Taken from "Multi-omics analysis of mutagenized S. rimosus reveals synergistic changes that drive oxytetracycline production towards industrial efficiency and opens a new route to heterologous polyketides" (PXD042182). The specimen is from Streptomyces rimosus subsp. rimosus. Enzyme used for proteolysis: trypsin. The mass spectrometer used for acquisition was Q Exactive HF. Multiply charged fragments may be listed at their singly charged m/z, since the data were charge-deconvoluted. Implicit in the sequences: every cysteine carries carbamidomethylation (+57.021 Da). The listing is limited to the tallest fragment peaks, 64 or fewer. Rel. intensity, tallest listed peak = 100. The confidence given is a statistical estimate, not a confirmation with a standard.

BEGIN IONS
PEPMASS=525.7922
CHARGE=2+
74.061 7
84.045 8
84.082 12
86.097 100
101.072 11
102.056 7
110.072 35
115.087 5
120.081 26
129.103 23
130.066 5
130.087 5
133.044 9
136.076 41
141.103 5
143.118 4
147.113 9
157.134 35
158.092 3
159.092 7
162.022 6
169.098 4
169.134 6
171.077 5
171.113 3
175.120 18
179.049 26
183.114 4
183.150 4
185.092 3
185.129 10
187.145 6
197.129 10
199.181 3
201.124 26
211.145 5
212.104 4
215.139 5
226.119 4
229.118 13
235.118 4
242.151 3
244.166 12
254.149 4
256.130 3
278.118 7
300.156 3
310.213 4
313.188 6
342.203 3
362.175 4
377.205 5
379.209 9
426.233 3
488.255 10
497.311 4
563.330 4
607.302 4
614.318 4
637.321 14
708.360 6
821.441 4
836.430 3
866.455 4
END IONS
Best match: AIQIHPLVC [55%]
Peaks accounted for:
- 179.05: y1
- 278.12: y2
- 488.26: y4
- 866.46: y7
- 185.13: b2
- 313.19: b3
- 563.33: b5
- 157.13: a2
- 310.21: int(PLV)
- 379.21: int(QIH)
- 84.05: immonium Q-NH3
- 86.10: immonium L/I
- 101.07: immonium Q
- 110.07: immonium H
- 133.04: immonium C(cam)